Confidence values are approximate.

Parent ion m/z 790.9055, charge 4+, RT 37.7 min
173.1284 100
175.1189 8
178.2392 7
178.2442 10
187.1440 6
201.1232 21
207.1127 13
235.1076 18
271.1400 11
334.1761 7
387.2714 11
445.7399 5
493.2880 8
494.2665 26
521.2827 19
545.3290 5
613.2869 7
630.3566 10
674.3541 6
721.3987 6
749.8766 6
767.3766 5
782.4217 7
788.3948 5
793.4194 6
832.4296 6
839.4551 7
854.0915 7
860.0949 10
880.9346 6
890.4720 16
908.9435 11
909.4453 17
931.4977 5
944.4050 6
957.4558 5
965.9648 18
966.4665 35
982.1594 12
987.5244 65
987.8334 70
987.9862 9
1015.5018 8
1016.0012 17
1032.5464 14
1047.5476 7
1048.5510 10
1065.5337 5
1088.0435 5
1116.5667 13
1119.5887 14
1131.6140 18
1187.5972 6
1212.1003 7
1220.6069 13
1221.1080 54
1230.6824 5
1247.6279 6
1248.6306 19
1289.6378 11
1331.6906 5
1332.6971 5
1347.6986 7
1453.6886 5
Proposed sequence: SLGNVIHPDVVVNGGQDQSKEPPYGADVLR
Reliability: high
Mods: none; Chemical formula: C137H218N40O46; Intensity explained: 53%; Bonds covered: 14 of 29; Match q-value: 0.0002; Source protein: Isoleucine--tRNA ligase, mitochondrial (IARS2, Q9NSE4); Location: 668-697; Taxon: Homo sapiens; Measured neutral mass: 3159.593 Da; Order not fixed by the main ion series: S1-L2, G3-H7, P8-V10, G14-Q18, S19-K20, G25-D27, V28-L29
Fragment matches:
* 175.1189 = y1
* 387.2714 = y3
* 630.3566 = y6
* 793.4194 = y7
* 890.4720 = y8
* 445.7399 = y8^2
* 987.5244 = y9
* 494.2665 = y9^2
* 1116.5667 = y10
* 1331.6906 = y12
* 908.9435 = y17^2
* 965.9648 = y18^2
* 1015.5018 = y19^2
* 1220.6069 = y23^2
* 201.1232 = b2
* 721.3987 = b7
* 1032.5464 = b10
* 1131.6140 = b11
* 1230.6824 = b12
* 957.4558 = y18-NH3^2
* 1212.1003 = y23-NH3^2
* 173.1284 = a2
* 271.1400 = GNV internal
* 909.4453 = y17^2 iso1
* 966.4665 = y18^2 iso1
* 1016.0012 = y19^2 iso1
* 1332.6971 = y12 iso1
Likely interfering peptide: AYVEANQM[Oxidation]LGDLIK, 2+, precursor 790.90. Ions: b2 235.1076, b3 334.1761, y5 545.3290, y9 1047.5476, y11 1247.6279

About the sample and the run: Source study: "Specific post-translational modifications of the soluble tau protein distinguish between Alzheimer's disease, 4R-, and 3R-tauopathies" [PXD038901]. In terms of species, the sample is from Homo sapiens. Recorded for this sample: material: post mortem brain cortex. The digest was prepared with trypsin. The mass spectrometer used was Orbitrap Fusion Lumos, with HCD as the fragmentation method.